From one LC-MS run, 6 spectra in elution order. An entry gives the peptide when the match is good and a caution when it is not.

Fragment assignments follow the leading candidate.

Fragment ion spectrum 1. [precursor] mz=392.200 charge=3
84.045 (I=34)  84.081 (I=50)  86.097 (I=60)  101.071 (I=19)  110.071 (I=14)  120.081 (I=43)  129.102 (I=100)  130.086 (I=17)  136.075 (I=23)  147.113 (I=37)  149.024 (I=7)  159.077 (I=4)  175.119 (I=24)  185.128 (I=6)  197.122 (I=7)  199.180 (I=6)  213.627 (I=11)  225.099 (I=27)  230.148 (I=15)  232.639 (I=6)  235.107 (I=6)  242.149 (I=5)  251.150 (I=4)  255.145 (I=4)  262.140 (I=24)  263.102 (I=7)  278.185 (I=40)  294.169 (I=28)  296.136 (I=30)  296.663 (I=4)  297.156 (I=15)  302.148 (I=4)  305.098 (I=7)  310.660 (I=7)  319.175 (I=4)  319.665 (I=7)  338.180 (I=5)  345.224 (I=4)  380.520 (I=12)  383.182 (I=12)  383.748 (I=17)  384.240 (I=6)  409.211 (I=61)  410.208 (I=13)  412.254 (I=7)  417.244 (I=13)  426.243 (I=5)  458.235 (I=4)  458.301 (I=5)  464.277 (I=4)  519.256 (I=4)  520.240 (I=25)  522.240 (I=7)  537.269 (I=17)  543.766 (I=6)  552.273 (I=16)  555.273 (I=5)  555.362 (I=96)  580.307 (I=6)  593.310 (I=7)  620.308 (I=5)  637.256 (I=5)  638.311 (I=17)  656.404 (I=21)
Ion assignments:
  147.113 y1+
  262.140 y2+
  409.211 y3+
  638.311 y5+
  552.273 y9++
  159.077 b2+
  296.136 b3+
  537.269 b5+
  319.665 b6++
  129.102 y1-H2O+
  130.086 y1-NH3+
  519.256 y4-H2O+
  520.240 y4-NH3+
  543.766 y9-NH3++
  620.308 b6-H2O+
  310.660 b6-H2O++
  338.180 int(SHI)
  84.045 imm. Q-NH3
  84.081 imm. K-NH3
  86.097 imm. L/I
  101.071 imm. Q
  110.071 imm. H
  120.081 imm. F
Possible identities:
  ASHIQTQFDK (0.99)
Elemental formula: C51H79N15O17
Intensity explained: 54%
Backbone bonds with an ion: 8 of 9
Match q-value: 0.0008

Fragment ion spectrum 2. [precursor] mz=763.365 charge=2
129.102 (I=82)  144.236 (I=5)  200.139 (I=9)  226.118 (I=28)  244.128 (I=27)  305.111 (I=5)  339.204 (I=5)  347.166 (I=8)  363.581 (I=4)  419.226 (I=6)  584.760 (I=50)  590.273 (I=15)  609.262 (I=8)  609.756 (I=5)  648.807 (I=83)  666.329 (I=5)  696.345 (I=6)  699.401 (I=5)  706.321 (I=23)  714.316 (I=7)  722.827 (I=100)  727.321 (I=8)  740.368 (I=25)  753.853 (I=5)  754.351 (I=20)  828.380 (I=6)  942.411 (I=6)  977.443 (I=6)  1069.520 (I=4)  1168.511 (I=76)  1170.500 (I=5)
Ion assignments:
  347.166 y3+
  590.273 y5+
  727.321 y6+
  828.380 y7+
  942.411 y8+
  1168.511 y10+
  584.760 y10++
  648.807 y11++
  706.321 y12++
  696.345 b12++
  339.204 b3-H2O+
  753.853 precursor-H2O++
  754.351 precursor-NH3++
  244.128 int(DK)
Possible identities:
  IDKPENTHGWGRD picked at isotope +1 (0.99)
Elemental formula: C65H97N21O22
Intensity explained: 52%
Backbone bonds with an ion: 9 of 12
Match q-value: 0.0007

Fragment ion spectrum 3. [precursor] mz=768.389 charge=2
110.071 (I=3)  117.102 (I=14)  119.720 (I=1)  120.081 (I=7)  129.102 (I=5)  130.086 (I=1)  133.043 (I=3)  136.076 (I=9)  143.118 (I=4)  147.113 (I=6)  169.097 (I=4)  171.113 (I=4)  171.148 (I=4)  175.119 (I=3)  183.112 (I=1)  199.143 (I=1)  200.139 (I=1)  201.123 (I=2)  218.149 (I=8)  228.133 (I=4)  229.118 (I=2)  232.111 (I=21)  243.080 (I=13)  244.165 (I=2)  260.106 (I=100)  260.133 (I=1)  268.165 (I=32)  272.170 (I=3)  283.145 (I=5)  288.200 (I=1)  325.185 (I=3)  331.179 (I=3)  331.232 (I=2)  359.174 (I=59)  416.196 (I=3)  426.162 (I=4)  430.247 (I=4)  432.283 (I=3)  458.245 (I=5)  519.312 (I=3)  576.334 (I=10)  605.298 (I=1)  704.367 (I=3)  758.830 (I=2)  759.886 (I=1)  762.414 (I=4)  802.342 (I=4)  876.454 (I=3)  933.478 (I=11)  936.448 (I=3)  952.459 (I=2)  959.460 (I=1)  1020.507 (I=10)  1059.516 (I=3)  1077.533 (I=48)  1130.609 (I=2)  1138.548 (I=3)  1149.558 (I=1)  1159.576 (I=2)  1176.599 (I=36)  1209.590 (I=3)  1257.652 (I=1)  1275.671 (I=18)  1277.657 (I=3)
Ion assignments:
  147.113 y1+
  218.149 y2+
  331.232 y3+
  432.283 y4+
  519.312 y5+
  576.334 y6+
  762.414 y7+
  876.454 y8+
  933.478 y9+
  1020.507 y10+
  1077.533 y11+
  1176.599 y12+
  1275.671 y13+
  260.106 b2+
  359.174 b3+
  458.245 b4+
  129.102 y1-H2O+
  130.086 y1-NH3+
  200.139 y2-H2O+
  201.123 y2-NH3+
  1059.516 y11-H2O+
  1159.576 y12-NH3+
  1257.652 y13-H2O+
  232.111 a2+
  331.179 a3+
  430.247 a4+
  171.148 int(VV-CO)
  199.143 int(VV)
  416.196 int(C(+57.02)VVG)
  133.043 imm. C(cam)
Possible identities:
  VC(+57.02)VVGSGNWGSTIAK picked at isotope +1 (0.99)
Elemental formula: C66H107N19O21S
Intensity explained: 71%
Backbone bonds with an ion: 13 of 14
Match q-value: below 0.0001

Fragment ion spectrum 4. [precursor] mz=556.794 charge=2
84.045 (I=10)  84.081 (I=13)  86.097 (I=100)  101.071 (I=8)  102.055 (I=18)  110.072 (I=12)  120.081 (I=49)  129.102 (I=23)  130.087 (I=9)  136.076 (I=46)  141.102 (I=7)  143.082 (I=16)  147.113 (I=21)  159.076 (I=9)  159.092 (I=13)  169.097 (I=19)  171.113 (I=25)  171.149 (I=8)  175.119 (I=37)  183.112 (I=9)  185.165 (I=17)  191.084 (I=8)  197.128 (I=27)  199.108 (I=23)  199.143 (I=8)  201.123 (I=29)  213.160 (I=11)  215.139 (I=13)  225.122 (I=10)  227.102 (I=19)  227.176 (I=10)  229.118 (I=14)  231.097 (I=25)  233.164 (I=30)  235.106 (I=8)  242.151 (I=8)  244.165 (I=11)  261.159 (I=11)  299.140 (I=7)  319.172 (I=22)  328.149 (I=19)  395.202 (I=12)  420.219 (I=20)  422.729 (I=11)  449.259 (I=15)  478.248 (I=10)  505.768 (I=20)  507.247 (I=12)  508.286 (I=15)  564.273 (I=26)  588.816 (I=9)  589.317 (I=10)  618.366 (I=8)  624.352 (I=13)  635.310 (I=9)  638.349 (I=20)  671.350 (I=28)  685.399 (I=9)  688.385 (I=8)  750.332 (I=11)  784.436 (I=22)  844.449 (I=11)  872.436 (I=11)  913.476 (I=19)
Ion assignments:
  175.119 y1+
  395.202 y3+
  508.286 y4+
  671.350 y5+
  784.436 y6+
  913.476 y7+
  505.768 y8++
  199.108 b2+
  328.149 b3+
  171.113 a2+
  84.045 imm. E-H2O
  86.097 imm. L/I
  102.055 imm. E
  136.076 imm. Y
Possible identities:
  TPEIYLGYR picked at isotope +1 (0.99)
Elemental formula: C52H78N12O15
Intensity explained: 35%
Backbone bonds with an ion: 7 of 8
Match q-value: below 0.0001

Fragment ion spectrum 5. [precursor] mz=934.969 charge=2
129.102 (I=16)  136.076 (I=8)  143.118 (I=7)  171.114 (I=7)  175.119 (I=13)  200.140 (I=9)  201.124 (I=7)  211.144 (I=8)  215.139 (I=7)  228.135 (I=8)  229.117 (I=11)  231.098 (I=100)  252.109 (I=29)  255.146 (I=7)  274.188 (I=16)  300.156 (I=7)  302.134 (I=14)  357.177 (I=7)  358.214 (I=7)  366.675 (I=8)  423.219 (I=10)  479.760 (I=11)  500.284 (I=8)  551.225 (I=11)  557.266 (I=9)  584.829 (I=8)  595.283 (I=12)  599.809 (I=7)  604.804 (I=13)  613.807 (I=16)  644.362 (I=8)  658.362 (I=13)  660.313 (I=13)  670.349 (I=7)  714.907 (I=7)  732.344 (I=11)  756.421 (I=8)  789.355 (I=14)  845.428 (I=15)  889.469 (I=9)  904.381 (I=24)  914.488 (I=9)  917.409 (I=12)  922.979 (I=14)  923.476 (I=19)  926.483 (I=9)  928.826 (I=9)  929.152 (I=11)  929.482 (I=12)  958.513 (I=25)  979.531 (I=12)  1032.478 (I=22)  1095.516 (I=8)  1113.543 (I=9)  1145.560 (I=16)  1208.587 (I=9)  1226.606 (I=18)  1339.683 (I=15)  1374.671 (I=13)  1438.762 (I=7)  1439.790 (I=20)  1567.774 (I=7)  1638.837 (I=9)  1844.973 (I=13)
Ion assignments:
  231.098 y2+
  302.134 y3+
  756.421 y7+
  300.156 b3+
  557.266 b10++
  1226.606 b11+
  613.807 b11++
  1339.683 b12+
  670.349 b12++
  1438.762 b13+
  1638.837 b15+
  1095.516 b10-H2O+
  1208.587 b11-H2O+
  604.804 b11-H2O++
  136.076 imm. Y
Possible identities:
  EGIPYHSVETLIVEAPD (0.90)
Elemental formula: C84H129N19O29
Intensity explained: 30%
Backbone bonds with an ion: 7 of 16
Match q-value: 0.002

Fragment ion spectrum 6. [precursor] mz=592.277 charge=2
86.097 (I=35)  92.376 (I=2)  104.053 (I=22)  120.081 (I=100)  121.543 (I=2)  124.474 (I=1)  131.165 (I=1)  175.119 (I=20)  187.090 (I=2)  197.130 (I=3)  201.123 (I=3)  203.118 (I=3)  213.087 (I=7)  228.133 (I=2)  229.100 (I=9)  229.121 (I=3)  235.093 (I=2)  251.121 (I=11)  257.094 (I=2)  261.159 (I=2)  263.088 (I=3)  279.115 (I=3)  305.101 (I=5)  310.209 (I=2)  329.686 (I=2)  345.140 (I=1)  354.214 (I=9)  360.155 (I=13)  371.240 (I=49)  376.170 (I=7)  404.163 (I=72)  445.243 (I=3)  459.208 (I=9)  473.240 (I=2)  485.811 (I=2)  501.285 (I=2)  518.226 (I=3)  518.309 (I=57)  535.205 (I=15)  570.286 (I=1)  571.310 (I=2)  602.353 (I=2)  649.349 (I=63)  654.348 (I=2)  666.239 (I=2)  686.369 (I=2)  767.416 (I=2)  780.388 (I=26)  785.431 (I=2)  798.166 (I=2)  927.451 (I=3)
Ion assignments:
  175.119 y1+
  371.240 y3+
  518.309 y4+
  649.349 y5+
  780.388 y6+
  927.451 y7+
  257.094 b2+
  404.163 b3+
  535.205 b4+
  666.239 b5+
  354.214 y3-NH3+
  501.285 y4-NH3+
  229.100 a2+
  376.170 a3+
  197.130 int(PV)
  235.093 int(MM-CO)
  251.121 int(FM-CO)
  261.159 int(LF)
  263.088 int(MM)
  279.115 int(FM)
  86.097 imm. L/I
  104.053 imm. M
  120.081 imm. F
Possible identities:
  C(+39.99)LFMMFPVR (0.75)
  another sequence or form (0.25)

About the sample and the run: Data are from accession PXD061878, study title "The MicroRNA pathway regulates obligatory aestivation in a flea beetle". Taxon: Psylliodes chrysocephalus. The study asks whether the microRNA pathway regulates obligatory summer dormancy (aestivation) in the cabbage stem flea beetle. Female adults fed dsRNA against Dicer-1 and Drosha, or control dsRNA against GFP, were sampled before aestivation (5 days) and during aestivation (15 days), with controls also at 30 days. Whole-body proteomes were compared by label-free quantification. Sample conditions: material: whole body, adult females (pool of 4). Protease used: trypsin. For these measurements the instrument was Q Exactive and fragmentation was done by HCD.